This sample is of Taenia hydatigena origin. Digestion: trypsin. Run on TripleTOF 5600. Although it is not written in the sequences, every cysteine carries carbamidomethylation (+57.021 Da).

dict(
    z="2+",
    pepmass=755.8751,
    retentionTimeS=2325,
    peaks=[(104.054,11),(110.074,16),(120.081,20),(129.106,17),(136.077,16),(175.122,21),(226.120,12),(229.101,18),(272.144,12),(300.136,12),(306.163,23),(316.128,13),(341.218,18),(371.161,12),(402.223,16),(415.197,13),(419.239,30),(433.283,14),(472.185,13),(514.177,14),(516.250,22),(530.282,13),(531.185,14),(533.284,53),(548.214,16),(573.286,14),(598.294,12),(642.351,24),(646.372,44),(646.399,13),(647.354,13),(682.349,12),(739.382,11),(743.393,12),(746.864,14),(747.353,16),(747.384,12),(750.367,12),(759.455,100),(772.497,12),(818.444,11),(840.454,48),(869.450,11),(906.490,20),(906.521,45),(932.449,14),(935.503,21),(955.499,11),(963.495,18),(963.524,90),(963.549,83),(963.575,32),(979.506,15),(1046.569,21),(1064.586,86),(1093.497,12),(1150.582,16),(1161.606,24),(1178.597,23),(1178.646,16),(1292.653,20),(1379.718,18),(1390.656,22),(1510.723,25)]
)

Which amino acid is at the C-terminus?
R = arginine.

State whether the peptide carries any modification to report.
No.

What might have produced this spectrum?
MSNNTGFLLNLMR (prob. 99%)

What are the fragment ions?
175.122 (y1 +R), 306.163 (y2 +M), 419.239 (y3 +L), 533.284 (y4 +N), 646.372 (y5 +L), 759.455 (y6 +L), 906.521 (y7 +F), 963.549 (y8 +G), 1064.586 (y9 +T), 1178.646 (y10 +N), 1292.653 (y11 +N), 1379.718 (y12 +S), 548.214 (b5), 402.223 (y3-NH3), 516.250 (y4-NH3), 1046.569 (y9-H2O), 1161.606 (y10-NH3), 531.185 (b5-NH3), 746.864 (precursor-H2O(2+)), 747.353 (precursor-NH3(2+)), 316.128 (int(SNN)), 341.218 (int(LLN)), 104.054 (immonium M), 120.081 (immonium F)

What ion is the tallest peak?
m/z 759.455: y6, the last 6 residues (LLNLMR), charge 1+.

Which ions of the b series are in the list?
b5.

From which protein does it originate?
Alpha-1,4 glucan phosphorylase (TcWFU_002412, A0ABR4QCQ8, Taenia crassiceps), residues 522 to 534.

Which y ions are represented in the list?
y1, y2, y3, y4, y5, y6, y7, y8, y9, y10, y11 and y12.